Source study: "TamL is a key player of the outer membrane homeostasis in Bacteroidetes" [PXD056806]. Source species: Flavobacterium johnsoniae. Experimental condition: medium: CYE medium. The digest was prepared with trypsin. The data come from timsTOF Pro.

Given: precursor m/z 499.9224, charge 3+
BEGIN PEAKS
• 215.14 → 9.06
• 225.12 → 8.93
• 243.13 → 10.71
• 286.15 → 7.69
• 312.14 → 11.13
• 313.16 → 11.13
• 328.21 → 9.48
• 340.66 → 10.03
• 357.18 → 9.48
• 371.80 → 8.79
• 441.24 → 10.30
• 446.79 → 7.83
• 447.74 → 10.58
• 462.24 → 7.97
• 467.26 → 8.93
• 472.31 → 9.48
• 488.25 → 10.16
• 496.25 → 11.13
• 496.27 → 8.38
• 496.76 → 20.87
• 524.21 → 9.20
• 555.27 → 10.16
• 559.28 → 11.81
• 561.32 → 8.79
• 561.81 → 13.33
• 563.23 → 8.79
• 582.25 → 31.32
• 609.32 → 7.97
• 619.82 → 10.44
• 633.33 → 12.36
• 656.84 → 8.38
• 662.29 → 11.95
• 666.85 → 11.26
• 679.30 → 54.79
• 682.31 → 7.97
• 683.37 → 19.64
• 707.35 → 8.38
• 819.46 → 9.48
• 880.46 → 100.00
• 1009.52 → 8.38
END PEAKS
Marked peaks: y(4) at 582.25, y(5) at 679.30, b(7) at 819.46, y(5)-NH3 at 662.29, y(9)-H2O^2 at 555.27
Putative peptide: IKETFVTPEDYR [outside chance]
Neutral mass: 1496.745 Da